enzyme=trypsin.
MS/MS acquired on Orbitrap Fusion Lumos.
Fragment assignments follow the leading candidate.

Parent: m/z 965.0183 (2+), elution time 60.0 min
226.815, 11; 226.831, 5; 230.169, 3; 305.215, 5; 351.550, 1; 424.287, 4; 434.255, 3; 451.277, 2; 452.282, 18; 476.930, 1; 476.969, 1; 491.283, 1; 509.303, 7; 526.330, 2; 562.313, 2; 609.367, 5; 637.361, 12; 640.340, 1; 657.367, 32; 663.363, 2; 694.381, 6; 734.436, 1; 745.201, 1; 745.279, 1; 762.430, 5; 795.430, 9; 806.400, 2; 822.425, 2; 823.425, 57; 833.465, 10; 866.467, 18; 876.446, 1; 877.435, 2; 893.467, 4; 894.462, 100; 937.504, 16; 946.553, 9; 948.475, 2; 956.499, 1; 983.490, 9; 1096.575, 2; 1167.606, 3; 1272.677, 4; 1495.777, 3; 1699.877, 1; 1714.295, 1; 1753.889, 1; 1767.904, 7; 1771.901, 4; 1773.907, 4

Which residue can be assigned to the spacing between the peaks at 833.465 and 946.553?
The observed gap, 113.088, agrees with the residue mass of leucine or isoleucine (L/I), 113.084.

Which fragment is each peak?
cleaved tag 305.215 | b1 434.255 | b2 491.283 | b3 562.313 | y6-NH3 640.340 | y6 657.367 | b4 663.363 | a5 734.436 | b5 762.430 | b6 833.465 | b7 946.553 | p-NH3++ 956.499 | y9 983.490 | y10 1096.575 | y11 1167.606 | b10 1272.677 | y15 1495.777

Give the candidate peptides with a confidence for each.
(tmtpro)-EGATVAIPNDPTNLGR
Assignment confidence: firm
Alternative assignments: none close

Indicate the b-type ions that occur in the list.
b1, b2, b3, b4, b5, b6, b7 and b10.

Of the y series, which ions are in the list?
y6, y9, y10, y11 and y15.

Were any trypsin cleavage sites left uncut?
No missed cleavages.

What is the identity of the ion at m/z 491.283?
The ion b2 accounts for m/z 491.283: the first 2 residues (EG), charge 1+.